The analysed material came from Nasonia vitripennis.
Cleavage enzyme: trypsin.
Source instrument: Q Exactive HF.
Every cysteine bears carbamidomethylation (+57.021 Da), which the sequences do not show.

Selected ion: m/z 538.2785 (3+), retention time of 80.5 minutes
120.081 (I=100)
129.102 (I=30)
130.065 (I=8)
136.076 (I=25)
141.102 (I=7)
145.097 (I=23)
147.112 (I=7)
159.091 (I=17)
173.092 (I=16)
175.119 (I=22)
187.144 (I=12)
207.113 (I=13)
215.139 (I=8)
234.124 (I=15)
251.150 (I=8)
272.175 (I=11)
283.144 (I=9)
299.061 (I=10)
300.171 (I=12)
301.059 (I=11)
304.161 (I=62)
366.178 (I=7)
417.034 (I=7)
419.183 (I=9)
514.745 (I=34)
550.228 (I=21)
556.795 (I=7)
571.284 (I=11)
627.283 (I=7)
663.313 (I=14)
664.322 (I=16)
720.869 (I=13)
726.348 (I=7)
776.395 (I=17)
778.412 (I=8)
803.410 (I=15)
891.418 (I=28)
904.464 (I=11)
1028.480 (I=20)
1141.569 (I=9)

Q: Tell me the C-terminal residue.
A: Arginine (R).

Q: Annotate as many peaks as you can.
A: a2+ 145.097, W immonium 159.091, b2+ 173.092, y1+ 175.119, int TL-CO 187.144, int TL 215.139, int LH 251.150, int LW-CO 272.175, int LW 300.171, y2+ 304.161, int LHD 366.178, y3+ 419.183, y8++ 514.745, y4+ 550.228, y9++ 571.284, y5+ 663.313, y10++ 664.322, y11++ 720.869, y6+ 776.395, y7+ 891.418, y8+ 1028.480, y9+ 1141.569

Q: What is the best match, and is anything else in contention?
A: ATLWLHDLLMDER
Conf.: almost certain

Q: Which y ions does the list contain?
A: y1, y2, y3, y4, y5, y6, y7, y8, y9, y10 and y11.

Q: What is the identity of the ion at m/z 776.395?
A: The identity of the m/z 776.395 peak is y6+: the last 6 residues (LLMDER), charge 1+.